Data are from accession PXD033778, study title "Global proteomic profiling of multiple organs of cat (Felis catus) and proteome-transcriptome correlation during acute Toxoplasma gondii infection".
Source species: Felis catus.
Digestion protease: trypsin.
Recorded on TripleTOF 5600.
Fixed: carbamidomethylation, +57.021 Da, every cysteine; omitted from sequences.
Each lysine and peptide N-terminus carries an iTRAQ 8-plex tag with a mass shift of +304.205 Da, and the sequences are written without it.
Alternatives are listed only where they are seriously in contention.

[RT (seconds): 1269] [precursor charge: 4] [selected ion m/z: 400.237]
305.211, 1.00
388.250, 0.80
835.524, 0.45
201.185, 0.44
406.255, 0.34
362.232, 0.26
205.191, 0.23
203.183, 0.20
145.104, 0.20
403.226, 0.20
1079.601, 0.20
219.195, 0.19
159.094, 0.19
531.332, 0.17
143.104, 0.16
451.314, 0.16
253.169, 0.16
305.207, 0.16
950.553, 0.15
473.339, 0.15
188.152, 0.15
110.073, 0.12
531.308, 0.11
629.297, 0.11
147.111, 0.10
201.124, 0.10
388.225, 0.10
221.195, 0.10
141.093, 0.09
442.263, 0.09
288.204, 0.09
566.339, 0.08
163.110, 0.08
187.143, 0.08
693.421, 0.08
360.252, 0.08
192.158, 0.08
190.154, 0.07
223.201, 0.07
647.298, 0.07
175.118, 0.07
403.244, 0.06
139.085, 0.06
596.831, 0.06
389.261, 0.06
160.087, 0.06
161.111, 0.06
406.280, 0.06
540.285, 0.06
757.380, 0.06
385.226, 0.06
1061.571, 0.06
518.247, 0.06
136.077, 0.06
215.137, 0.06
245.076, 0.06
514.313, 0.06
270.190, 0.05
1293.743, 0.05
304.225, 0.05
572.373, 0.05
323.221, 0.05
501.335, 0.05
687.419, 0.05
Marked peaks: tag ion 305.211; b1 406.255; y1 451.314; b2-H2O 501.335; y2 566.339; y7^2+ 596.831; y4 835.524; y5 950.553; y6-H2O 1061.571; y6 1079.601
Suggested sequence: TIEDLRDK
Posterior probability: 95%
Mods: only the fixed ones | Share of listed intensity explained: 28% | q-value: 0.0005 | Protein: IF rod domain-containing protein (KRT13, A0ABI7Z399) | Position in protein: 154-161 | Organism: Felis catus | Neutral mass: 1596.919 Da